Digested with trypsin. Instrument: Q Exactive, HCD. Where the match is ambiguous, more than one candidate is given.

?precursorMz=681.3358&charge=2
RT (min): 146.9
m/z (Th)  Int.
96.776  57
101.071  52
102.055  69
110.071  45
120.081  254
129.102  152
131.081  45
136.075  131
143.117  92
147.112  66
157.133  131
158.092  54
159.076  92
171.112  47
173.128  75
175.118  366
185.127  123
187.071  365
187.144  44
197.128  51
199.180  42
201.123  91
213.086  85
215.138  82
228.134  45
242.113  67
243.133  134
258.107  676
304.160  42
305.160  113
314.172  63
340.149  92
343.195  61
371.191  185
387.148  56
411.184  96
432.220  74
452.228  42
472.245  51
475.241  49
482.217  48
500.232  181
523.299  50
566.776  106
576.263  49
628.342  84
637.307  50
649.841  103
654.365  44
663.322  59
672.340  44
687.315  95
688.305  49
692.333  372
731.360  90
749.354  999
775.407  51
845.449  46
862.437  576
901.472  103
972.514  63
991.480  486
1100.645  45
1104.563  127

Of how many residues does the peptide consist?
A total of 13 residues.

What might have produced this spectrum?
DAALELGPYGAER
Certainty: 99%

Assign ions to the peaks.
749.354 (y7), 258.107 (b3), 862.437 (y8), 991.480 (y9), 692.333 (y6), 175.118 (y1), 187.071 (b2), 371.191 (b4), 500.232 (b5), 243.133 (internal LE), 136.075 (Imm-Y), 157.133 (internal AL-CO), 1104.563 (y10), 185.127 (internal AL), 159.076 (a2), 143.117 (internal LG-CO), 215.138 (internal LE-CO), 432.220 (y4), 102.055 (Imm-E), 314.172 (internal ALE), 343.195 (a4), 158.092 (y1-NH3), 171.112 (internal LG), 304.160 (y2)

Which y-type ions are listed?
y1, y2, y4, y6, y7, y8, y9 and y10.

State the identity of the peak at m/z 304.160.
m/z 304.160 represents y2, namely the last 2 residues (ER), charge 1+.